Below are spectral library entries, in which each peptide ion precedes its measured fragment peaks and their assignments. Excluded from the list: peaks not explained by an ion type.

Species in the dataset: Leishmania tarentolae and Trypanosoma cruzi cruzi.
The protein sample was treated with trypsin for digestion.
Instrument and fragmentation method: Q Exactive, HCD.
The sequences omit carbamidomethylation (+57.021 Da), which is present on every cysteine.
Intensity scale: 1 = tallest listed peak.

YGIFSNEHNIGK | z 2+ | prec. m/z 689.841
[110.072 0.511] (imm. H)
[120.081 0.656] (imm. F)
[129.102 0.482] (y1-H2O)
[130.086 0.147] (y1-NH3)
[136.076 0.921] (imm. Y)
[143.118 0.216] (int. GI-CO)
[147.113 0.284] (y1)
[171.113 0.082] (int. GI)
[186.123 0.122] (y2-H2O)
[193.097 0.167] (a2)
[204.134 0.844] (y2)
[207.113 0.071] (int. FS-CO)
[221.092 1.000] (b2)
[233.165 0.180] (int. IF-CO)
[235.108 0.075] (int. FS)
[252.109 0.081] (int. HN)
[261.160 0.076] (int. IF)
[306.182 0.068] (a3)
[317.218 0.206] (y3)
[318.182 0.064] (int. GIF)
[334.176 0.509] (b3)
[431.261 0.305] (y4)
[468.185 0.060] (int. SNEH)
[523.257 0.074] (y9²⁺)
[568.321 0.289] (y5)
[608.279 0.088] (b11-NH3²⁺)
[697.361 0.117] (y6)
[811.405 0.237] (y7)
[880.424 0.089] (y8-H2O)
[881.414 0.138] (y8-NH3)
[898.438 0.835] (y8)
[1045.507 0.880] (y9)
[1062.469 0.106] (b9)
[1175.545 0.067] (b10)
[1215.610 0.143] (y11)
Estimated confidence: near certain, 99%

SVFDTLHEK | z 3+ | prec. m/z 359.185
[84.081 0.056] (imm. K-NH3)
[86.097 0.117] (imm. L/I)
[110.072 0.133] (imm. H)
[120.081 1.000] (imm. F)
[129.102 0.031] (y1-H2O)
[130.086 0.027] (y1-NH3)
[147.113 0.030] (y1)
[159.113 0.972] (a2)
[187.108 0.096] (b2)
[235.108 0.116] (int. FD-CO)
[239.114 0.011] (int. HE-CO)
[249.098 0.012] (int. HE-H2O)
[251.150 0.024] (int. LH)
[258.145 0.037] (y2-H2O)
[263.103 0.095] (int. FD)
[267.109 0.062] (int. HE)
[276.155 0.035] (y2)
[352.198 0.041] (int. TLH)
[364.150 0.017] (int. FDT)
[380.191 0.015] (int. LHE)
[395.202 0.014] (y3-H2O)
[413.214 0.121] (y3)
[445.224 0.011] (y7²⁺)
[467.226 0.033] (int. DTLH)
[481.242 0.022] (int. TLHE)
[526.299 0.038] (y4)
[627.347 0.116] (y5)
[724.360 0.027] (y6-H2O)
[742.373 0.129] (y6)
Estimated confidence: near certain, 99%

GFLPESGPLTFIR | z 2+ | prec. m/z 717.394
[102.055 0.025] (imm. E)
[120.081 0.190] (imm. F)
[175.119 0.153] (y1)
[177.102 0.460] (a2)
[183.149 0.045] (int. LP-CO)
[199.108 0.409] (int. PE-CO)
[205.097 0.586] (b2)
[211.145 0.026] (int. LP)
[227.103 0.479] (int. PE)
[288.203 0.029] (y2)
[312.192 0.019] (int. PLT)
[314.135 0.160] (int. PES)
[318.181 0.103] (b3)
[340.186 0.030] (int. LPE)
[371.156 0.035] (int. PESG)
[435.272 0.075] (y3)
[536.320 0.075] (y4)
[549.797 0.018] (y10-H2O²⁺)
[558.807 0.093] (y10²⁺)
[649.398 0.017] (y5)
[746.456 0.185] (y6)
[803.479 0.263] (y7)
[872.503 0.025] (y8-H2O)
[890.509 0.697] (y8)
[1019.551 0.258] (y9)
[1098.586 0.019] (y10-H2O)
[1099.573 0.029] (y10-NH3)
[1116.605 1.000] (y10)
Estimated confidence: near certain, 99%

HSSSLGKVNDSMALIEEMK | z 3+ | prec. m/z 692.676
[147.113 0.610] (y1)
[186.124 0.454] (int. GK)
[197.103 0.242] (a2)
[225.098 1.000] (b2)
[230.077 0.152] (int. ND)
[243.134 0.105] (int. IE)
[259.092 0.101] (int. EE)
[278.154 0.938] (y2)
[329.144 0.090] (int. VND)
[349.186 0.096] (b7²⁺)
[381.154 0.089] (b4-H2O)
[389.185 0.346] (y3-H2O)
[389.714 0.120] (b8-H2O²⁺)
[398.718 0.127] (b8²⁺)
[407.197 0.247] (y3)
[484.252 0.131] (a5)
[494.237 0.173] (b5-H2O)
[504.246 0.113] (b10-H2O²⁺)
[512.247 0.314] (b5)
[518.225 0.189] (y4-H2O)
[536.238 0.648] (y4)
[551.255 0.196] (b6-H2O)
[569.270 0.530] (b6)
[649.322 0.455] (y5)
[657.804 0.092] (b13²⁺)
[686.677 0.184] (prec-H2O³⁺)
[697.363 0.365] (b7)
[705.352 0.087] (b14-H2O²⁺)
[705.839 0.090] (b14-NH3²⁺)
[714.349 0.202] (b14²⁺)
[762.408 0.412] (y6)
[778.418 0.117] (b8-H2O)
[833.445 0.582] (y7)
[926.456 0.153] (y17²⁺)
[964.485 0.243] (y8)
[969.986 0.148] (y18²⁺)
[970.480 0.335] (y18²⁺ iso1)
[1051.514 0.497] (y9)
[1166.550 0.331] (y10)
[1280.587 0.654] (y11)
[1379.662 0.204] (y12)
Estimated confidence: near certain, 99%

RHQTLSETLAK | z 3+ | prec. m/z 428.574
[101.071 0.419] (imm. Q)
[102.055 0.146] (imm. E)
[110.072 0.173] (imm. H)
[112.087 0.163] (imm. R-NH3)
[129.103 0.704] (y1-H2O)
[130.087 0.500] (y1-NH3)
[147.113 0.756] (y1)
[147.587 0.091] (b2²⁺)
[187.144 0.250] (int. TL-CO)
[189.087 0.089] (int. SE-CO)
[200.140 0.110] (y2-H2O)
[201.123 0.071] (y2-NH3)
[211.617 0.270] (b3²⁺)
[215.139 0.139] (int. TL)
[217.082 0.156] (int. SE)
[218.150 0.633] (y2)
[253.135 0.256] (b4-H2O²⁺)
[262.141 0.236] (b4²⁺)
[266.173 0.063] (a2)
[277.140 0.100] (b2-NH3)
[294.168 0.711] (b2)
[300.120 0.250] (int. SET-H2O)
[318.129 0.252] (int. SET)
[331.234 0.200] (y3)
[422.225 0.318] (b3)
[431.213 0.110] (int. TLSE)
[432.282 0.325] (y4)
[468.242 0.074] (b8-H2O²⁺)
[495.279 0.106] (a4)
[505.264 0.229] (b4-H2O)
[523.274 0.592] (b4)
[561.324 0.153] (y5)
[630.345 0.068] (y6-H2O)
[636.356 0.104] (b5)
[648.357 1.000] (y6)
[761.439 0.176] (y7)
[862.487 0.086] (y8)
[935.469 0.088] (b8-H2O)
[953.480 0.090] (b8)
Estimated confidence: near certain, 99%

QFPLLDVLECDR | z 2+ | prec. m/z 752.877
[120.081 0.208] (imm. F)
[175.119 0.195] (y1)
[183.149 0.417] (int. PL-CO)
[211.144 0.425] (int. PL)
[217.133 0.018] (int. FP-CO)
[245.130 0.018] (int. FP)
[248.139 0.787] (a2)
[258.124 0.324] (b2-H2O)
[259.107 0.053] (b2-NH3)
[273.122 0.017] (y2-NH3)
[276.134 0.172] (b2)
[290.146 0.020] (y2)
[324.228 0.075] (int. PLL)
[356.160 0.317] (b3-NH3)
[373.187 0.037] (b3)
[433.150 0.022] (y3-NH3)
[439.256 0.233] (int. PLLD)
[450.175 0.104] (y3)
[468.263 0.025] (b4-H2O)
[469.245 0.124] (b4-NH3)
[538.322 0.045] (int. PLLDV)
[579.218 0.187] (y4)
[582.331 0.019] (b5-NH3)
[615.320 0.030] (y10²⁺)
[651.405 0.018] (int. PLLDVL)
[692.304 0.301] (y5)
[696.371 0.020] (b6-H2O)
[743.871 0.017] (prec-H2O²⁺)
[791.373 0.271] (y6)
[906.400 0.554] (y7)
[1019.482 0.453] (y8)
[1132.564 0.162] (y9)
[1211.606 0.018] (y10-H2O)
[1229.620 1.000] (y10)
Estimated confidence: near certain, 99%